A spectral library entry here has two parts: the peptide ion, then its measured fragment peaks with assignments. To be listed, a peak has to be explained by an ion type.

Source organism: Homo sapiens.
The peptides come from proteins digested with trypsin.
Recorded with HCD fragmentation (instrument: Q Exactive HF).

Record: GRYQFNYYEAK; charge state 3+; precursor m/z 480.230
m/z = 101.071 | int = 4 | label = imm(Q) / m/z = 102.055 | int = 5 | label = imm(E) / m/z = 120.081 | int = 100 | label = imm(F) / m/z = 129.102 | int = 28 | label = y1-H2O / m/z = 130.086 | int = 18 | label = y1-NH3 / m/z = 136.075 | int = 83 | label = imm(Y)
m/z = 147.112 | int = 28 | label = y1 / m/z = 197.103 | int = 17 | label = b2-NH3 / m/z = 200.139 | int = 7 | label = y2-H2O / m/z = 201.123 | int = 22 | label = y2-NH3 / m/z = 214.129 | int = 15 | label = b2 / m/z = 218.149 | int = 40 | label = y2
m/z = 234.123 | int = 7 | label = int. FN-CO / m/z = 250.117 | int = 6 | label = int. NY-CO / m/z = 262.117 | int = 12 | label = int. FN / m/z = 265.117 | int = 4 | label = int. YE-CO / m/z = 278.112 | int = 5 | label = int. NY / m/z = 292.128 | int = 5 | label = int. YQ
m/z = 293.111 | int = 10 | label = int. YE / m/z = 299.138 | int = 12 | label = int. YY-CO / m/z = 327.132 | int = 8 | label = int. YY / m/z = 329.180 | int = 33 | label = y3-H2O / m/z = 347.191 | int = 17 | label = y3 / m/z = 349.197 | int = 6 | label = a3
m/z = 364.147 | int = 4 | label = int. YEA / m/z = 377.194 | int = 11 | label = b3 / m/z = 441.175 | int = 4 | label = int. NYY / m/z = 456.173 | int = 5 | label = int. YYE / m/z = 477.255 | int = 17 | label = a4 / m/z = 505.250 | int = 50 | label = b4
m/z = 510.254 | int = 28 | label = y4 / m/z = 624.322 | int = 14 | label = a5 / m/z = 635.290 | int = 5 | label = b5-NH3 / m/z = 652.317 | int = 12 | label = b5 / m/z = 673.315 | int = 18 | label = y5 / m/z = 766.359 | int = 14 | label = b6
m/z = 770.333 | int = 10 | label = y6-NH3 / m/z = 787.359 | int = 8 | label = y6
Conf.: firm, 99%

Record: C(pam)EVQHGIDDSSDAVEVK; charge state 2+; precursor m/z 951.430
m/z = 147.058 | int = 8 | label = a1 / m/z = 147.112 | int = 36 | label = y1 / m/z = 229.117 | int = 10 | label = int. EV / m/z = 246.180 | int = 68 | label = y2 / m/z = 276.100 | int = 23 | label = a2 / m/z = 304.096 | int = 72 | label = b2
m/z = 357.211 | int = 43 | label = y3-H2O / m/z = 375.222 | int = 34 | label = y3 / m/z = 403.162 | int = 64 | label = b3 / m/z = 474.294 | int = 9 | label = y4 / m/z = 531.224 | int = 23 | label = b4 / m/z = 545.327 | int = 39 | label = y5
m/z = 640.282 | int = 31 | label = a5 / m/z = 660.352 | int = 9 | label = y6 / m/z = 668.276 | int = 51 | label = b5 / m/z = 670.260 | int = 6 | label = b12-H2O++ / m/z = 679.267 | int = 70 | label = b12++ / m/z = 686.324 | int = 36 | label = y13++
m/z = 705.783 | int = 8 | label = b13-H2O++ / m/z = 714.782 | int = 40 | label = b13++ / m/z = 725.305 | int = 21 | label = b6 / m/z = 741.343 | int = 8 | label = y14-H2O++ / m/z = 741.842 | int = 24 | label = y14-NH3++ / m/z = 750.342 | int = 7 | label = y14++
m/z = 764.325 | int = 8 | label = b14++ / m/z = 799.885 | int = 10 | label = y15++ / m/z = 834.416 | int = 29 | label = y8 / m/z = 838.385 | int = 28 | label = b7 / m/z = 942.415 | int = 9 | label = prec-H2O++ / m/z = 942.921 | int = 27 | label = prec-NH3++
m/z = 949.446 | int = 22 | label = y9 / m/z = 1064.464 | int = 42 | label = y10 / m/z = 1068.435 | int = 30 | label = b9 / m/z = 1177.563 | int = 11 | label = y11 / m/z = 1234.570 | int = 100 | label = y12 / m/z = 1357.525 | int = 31 | label = b12
m/z = 1371.632 | int = 56 | label = y13 / m/z = 1428.570 | int = 35 | label = b13 / m/z = 1482.660 | int = 18 | label = y14-NH3 / m/z = 1527.653 | int = 32 | label = b14 / m/z = 1656.692 | int = 51 | label = b15
Conf.: firm, 99%

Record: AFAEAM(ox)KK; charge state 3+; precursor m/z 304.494
m/z = 74.061 | int = 2 | label = y1++ / m/z = 84.045 | int = 2 | label = imm(E-H2O) / m/z = 84.081 | int = 10 | label = imm(K-NH3) / m/z = 102.055 | int = 6 | label = imm(E) / m/z = 120.081 | int = 100 | label = imm(F) / m/z = 129.102 | int = 13 | label = y1-H2O
m/z = 130.086 | int = 4 | label = y1-NH3 / m/z = 147.112 | int = 6 | label = y1 / m/z = 191.117 | int = 31 | label = a2 / m/z = 219.112 | int = 6 | label = b2 / m/z = 272.137 | int = 3 | label = b3-H2O / m/z = 275.208 | int = 3 | label = y2
m/z = 302.659 | int = 4 | label = y5-H2O++ / m/z = 315.183 | int = 3 | label = y6-CH4SO++ / m/z = 347.182 | int = 6 | label = y6++ / m/z = 429.281 | int = 6 | label = y4-CH4SO / m/z = 493.279 | int = 5 | label = y4 / m/z = 558.320 | int = 3 | label = y5-CH4SO
m/z = 622.317 | int = 3 | label = y5 / m/z = 629.356 | int = 2 | label = y6-CH4SO
Conf.: firm, 99%

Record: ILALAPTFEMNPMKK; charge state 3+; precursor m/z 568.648
m/z = 120.081 | int = 51 | label = imm(F) / m/z = 129.103 | int = 31 | label = y1-H2O / m/z = 130.086 | int = 13 | label = y1-NH3 / m/z = 141.101 | int = 8 | label = int. AP-CO / m/z = 147.113 | int = 25 | label = y1 / m/z = 157.134 | int = 34 | label = int. LA-CO
m/z = 169.097 | int = 6 | label = int. AP / m/z = 171.113 | int = 15 | label = int. PT-CO / m/z = 181.097 | int = 9 | label = int. PT-H2O / m/z = 185.129 | int = 47 | label = int. LA / m/z = 199.108 | int = 16 | label = int. PT / m/z = 199.181 | int = 100 | label = a2
m/z = 227.175 | int = 41 | label = b2 / m/z = 256.165 | int = 12 | label = int. ALA / m/z = 275.207 | int = 13 | label = y2 / m/z = 298.213 | int = 20 | label = b3 / m/z = 357.196 | int = 9 | label = int. PMK / m/z = 369.249 | int = 7 | label = int. LALA
m/z = 475.217 | int = 8 | label = int. PTFE / m/z = 503.300 | int = 29 | label = y4 / m/z = 602.797 | int = 6 | label = y10-H2O++ / m/z = 611.801 | int = 67 | label = y10++ / m/z = 617.343 | int = 11 | label = y5 / m/z = 647.318 | int = 21 | label = y11++
m/z = 720.302 | int = 9 | label = int. PTFEMN / m/z = 748.387 | int = 17 | label = y6 / m/z = 877.426 | int = 20 | label = y7 / m/z = 1024.495 | int = 29 | label = y8 / m/z = 1125.539 | int = 22 | label = y9 / m/z = 1222.596 | int = 41 | label = y10
m/z = 1293.633 | int = 6 | label = y11
Conf.: firm, 99%